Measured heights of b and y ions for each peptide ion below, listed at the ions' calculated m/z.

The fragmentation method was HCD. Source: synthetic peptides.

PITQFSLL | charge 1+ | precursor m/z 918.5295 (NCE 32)
(787.435, 10) b(7)
(708.393, 4) y(6)
(674.351, 38) b(6)
(607.345, 6) y(5)
(587.319, 52) b(5)
(479.286, 7) y(4)
(440.250, 100) b(4)
(332.218, 2) y(3)
(312.192, 64) b(3)
(245.186, 10) y(2)
(211.144, 56) b(2)

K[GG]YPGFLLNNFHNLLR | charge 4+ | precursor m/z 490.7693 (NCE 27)
(1027.543, 8) y(8)
(913.500, 7) y(7)
(820.435, 18) b(6)
(799.457, 12) y(6)
(777.931, 15) y(13)++
(729.404, 20) y(12)++
(707.351, 46) b(5)
(700.893, 14) y(11)++
(652.389, 18) y(5)
(627.359, 49) y(10)++
(570.817, 100) y(9)++
(560.283, 23) b(4)
(518.956, 42) y(13)+++
(515.330, 10) y(4)
(514.275, 60) y(8)++
(457.254, 10) y(7)++
(418.575, 8) y(10)+++
(406.208, 11) b(2)
(400.232, 4) y(6)++
(288.203, 6) y(2)
(175.119, 6) y(1)
(136.074, 3) Y immonium

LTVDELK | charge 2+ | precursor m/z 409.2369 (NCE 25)
(704.383, 71) y(6)
(603.335, 100) y(5)
(558.277, 2) b(5)
(504.266, 24) y(4)
(429.234, 2) b(4)
(389.239, 9) y(3)
(352.695, 4) y(6)++
(302.171, 3) y(5)++
(260.197, 24) y(2)
(215.139, 56) b(2)
(147.113, 8) y(1)

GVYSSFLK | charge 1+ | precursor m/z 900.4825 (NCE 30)
(754.377, 17) b(7)
(744.393, 84) y(6)
(641.293, 31) b(6)
(581.329, 96) y(5)
(494.297, 93) y(4)
(494.225, 18) b(5)
(407.265, 100) y(3)
(407.193, 29) b(4)
(320.160, 53) b(3)
(260.197, 67) y(2)
(157.097, 11) b(2)
(147.113, 38) y(1)

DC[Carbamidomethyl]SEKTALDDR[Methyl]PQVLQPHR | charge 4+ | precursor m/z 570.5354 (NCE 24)
(1020.430, 5) b(9)
(935.952, 6) b(16)++
(871.923, 42) b(15)++
(815.380, 100) b(14)++
(792.319, 14) b(7)
(765.846, 25) b(13)++
(744.408, 30) y(12)++
(687.865, 44) y(11)++
(668.692, 77) y(17)+++
(650.373, 6) y(5)
(624.304, 7) b(16)+++
(543.923, 8) b(14)+++
(537.289, 28) y(4)
(510.900, 13) b(13)+++
(492.139, 5) b(4)
(420.570, 19) y(10)+++
(409.231, 96) y(3)
(396.663, 6) b(7)++
(325.690, 5) y(5)++
(276.065, 18) b(2)
(205.119, 8) y(3)++

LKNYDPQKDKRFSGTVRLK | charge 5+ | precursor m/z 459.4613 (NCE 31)
(907.536, 1) y(8)
(830.486, 4) y(14)++
(781.960, 5) y(13)++
(717.931, 10) y(12)++
(684.704, 5) y(17)+++
(673.436, 3) y(6)
(653.883, 15) y(11)++
(646.690, 7) y(16)+++
(634.320, 18) b(5)
(616.414, 2) y(5)
(596.370, 30) y(10)++
(592.336, 13) y(15)+++
(553.993, 63) y(14)+++
(551.780, 9) b(9)++
(532.322, 16) y(9)++
(521.642, 5) y(13)+++
(519.293, 4) b(4)
(515.366, 7) y(4)
(494.267, 2) b(8)++
(478.956, 16) y(12)+++
(454.272, 2) y(8)++
(436.258, 7) y(11)+++
(416.298, 4) y(3)
(397.916, 100) y(10)+++
(356.229, 8) b(3)
(355.217, 6) y(9)+++
(317.663, 4) b(5)++
(308.711, 2) y(5)++
(260.197, 4) y(2)
(258.187, 1) y(4)++
(242.186, 14) b(2)
(147.113, 23) y(1)

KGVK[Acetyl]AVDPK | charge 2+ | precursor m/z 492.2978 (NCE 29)
(855.493, 5) y(8)
(740.430, 87) b(7)
(699.404, 1) y(6)
(625.403, 4) b(6)
(526.335, 4) b(5)
(455.298, 3) b(4)
(285.192, 1) b(3)
(244.166, 100) y(2)
(147.113, 7) y(1)

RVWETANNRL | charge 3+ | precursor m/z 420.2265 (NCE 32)
(817.416, 2) y(7)
(743.383, 4) b(6)
(688.374, 25) y(6)
(672.346, 24) b(5)
(587.326, 52) y(5)
(571.299, 62) b(4)
(516.289, 100) y(4)
(442.256, 43) b(3)
(402.246, 22) y(3)
(336.677, 2) b(5)++
(288.203, 4) y(2)
(286.153, 2) b(4)++
(256.177, 20) b(2)
(221.632, 4) b(3)++
(132.102, 4) y(1)

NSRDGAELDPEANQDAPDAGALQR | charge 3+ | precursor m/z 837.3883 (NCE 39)
(1612.683, 1) b(15)
(1369.598, 1) b(13)
(1326.640, 2) y(13)
(1255.603, 5) y(12)
(1184.518, 7) b(11)
(1141.560, 3) y(11)
(1013.501, 16) y(10)
(958.422, 100) b(9)
(898.474, 34) y(9)
(843.396, 11) b(8)
(827.437, 59) y(8)
(730.311, 30) b(7)
(685.303, 2) b(13)++
(615.357, 86) y(6)
(601.269, 9) b(6)
(544.320, 18) y(5)
(530.232, 2) b(5)
(487.299, 4) y(4)
(479.715, 2) b(9)++
(473.210, 12) b(4)
(416.262, 6) y(3)
(414.222, 4) y(8)++
(365.659, 1) b(7)++
(358.183, 6) b(3)
(303.178, 7) y(2)
(202.082, 2) b(2)
(175.119, 26) y(1)

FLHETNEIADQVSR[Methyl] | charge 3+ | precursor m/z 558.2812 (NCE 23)
(1170.543, 2) b(10)
(1055.516, 6) b(9)
(984.479, 14) b(8)
(871.394, 80) b(7)
(802.442, 7) y(7)
(742.352, 5) b(6)
(699.338, 2) b(12)++
(689.358, 100) y(6)
(649.804, 3) b(11)++
(628.309, 2) b(5)
(618.321, 49) y(5)
(585.775, 5) b(10)++
(528.261, 7) b(9)++
(527.261, 2) b(4)
(503.294, 19) y(4)
(492.743, 16) b(8)++
(436.201, 27) b(7)++
(401.725, 5) y(7)++
(398.219, 2) b(3)
(375.235, 19) y(3)
(371.680, 2) b(6)++
(345.182, 9) y(6)++
(309.664, 5) y(5)++
(276.167, 15) y(2)
(252.150, 3) y(4)++
(189.135, 2) y(1)